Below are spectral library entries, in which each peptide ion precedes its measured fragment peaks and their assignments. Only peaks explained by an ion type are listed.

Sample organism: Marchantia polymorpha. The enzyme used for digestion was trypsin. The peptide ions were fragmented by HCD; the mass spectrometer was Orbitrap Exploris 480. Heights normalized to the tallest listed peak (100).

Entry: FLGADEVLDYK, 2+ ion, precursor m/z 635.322
120.08 | 100 immonium F; 129.07 | 2 int GA; 129.10 | 9 y1-H2O; 130.09 | 4 y1-NH3; 136.08 | 7 immonium Y; 143.12 | 2 int LG-CO; 147.11 | 7 y1; 159.08 | 2 int AD-CO;
171.11 | 4 int LG; 187.07 | 2 int AD; 201.12 | 2 int EV-CO; 229.12 | 3 int EV; 233.16 | 67 a2; 242.15 | 1 int LGA; 244.09 | 4 int GAD; 245.08 | 5 int DE;
261.16 | 14 b2; 292.17 | 2 y2-H2O; 310.18 | 20 y2; 316.11 | 2 int ADE; 318.18 | 7 b3; 328.19 | 3 int VLD; 344.14 | 5 int DEV; 373.13 | 9 int GADE;
425.20 | 12 y3; 457.23 | 3 int DEVL; 538.29 | 15 y4; 637.35 | 8 y5; 766.40 | 5 y6; 881.42 | 10 y7; 952.46 | 5 y8; 1009.48 | 48 y9;
1122.56 | 5 y10
Est. probability: 99%

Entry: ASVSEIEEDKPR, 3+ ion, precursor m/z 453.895
131.08 | 42 a2; 141.07 | 7 b2-H2O; 159.08 | 35 b2; 175.12 | 14 y1; 240.13 | 12 b3-H2O; 272.17 | 35 y2; 298.14 | 11 int VSE-H2O; 316.15 | 9 int VSE;
330.17 | 7 int SEI; 378.19 | 14 y6-H2O(2+); 400.27 | 39 y3; 443.73 | 35 y7(2+); 499.25 | 15 y8-H2O(2+); 508.26 | 12 y8(2+); 515.29 | 25 y4; 551.77 | 64 y9(2+);
601.30 | 12 y10(2+); 644.34 | 51 y5; 755.37 | 10 y6-H2O; 773.38 | 100 y6; 886.46 | 52 y7; 1015.51 | 11 y8; 1102.54 | 28 y9
Est. probability: 99%

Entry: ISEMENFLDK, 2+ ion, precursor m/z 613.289
120.08 | 14 immonium F; 129.10 | 5 y1-H2O; 130.09 | 3 y1-NH3; 147.11 | 4 y1; 173.13 | 14 a2; 183.11 | 8 b2-H2O; 201.12 | 100 b2; 262.14 | 5 y2;
312.16 | 2 b3-H2O; 375.22 | 4 y3; 522.20 | 1 int MENF; 522.29 | 4 y4; 636.33 | 4 y5; 747.37 | 2 y6-H2O; 765.38 | 7 y6; 896.42 | 9 y7;
1007.45 | 2 y8-H2O; 1025.46 | 6 y8; 1094.48 | 2 y9-H2O; 1112.49 | 17 y9
Est. probability: 99%

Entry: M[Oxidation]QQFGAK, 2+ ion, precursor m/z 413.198
120.08 | 39 immonium F; 129.10 | 100 y1-H2O; 130.09 | 60 y1-NH3; 147.11 | 76 y1; 205.10 | 9 int FG; 212.10 | 10 b2-CH4SO; 218.15 | 26 y2; 267.14 | 33 y5-NH3(2+);
275.17 | 59 y3; 276.10 | 17 b2; 276.13 | 8 int QF; 340.16 | 8 b3-CH4SO; 381.20 | 42 parent-CH4SO(2+); 387.13 | 11 b3-NH3; 404.16 | 7 b3; 404.69 | 11 parent-NH3(2+);
422.24 | 64 y4; 533.27 | 41 y5-NH3; 550.30 | 29 y5; 661.33 | 82 y6-NH3; 678.35 | 15 y6
Est. probability: 99%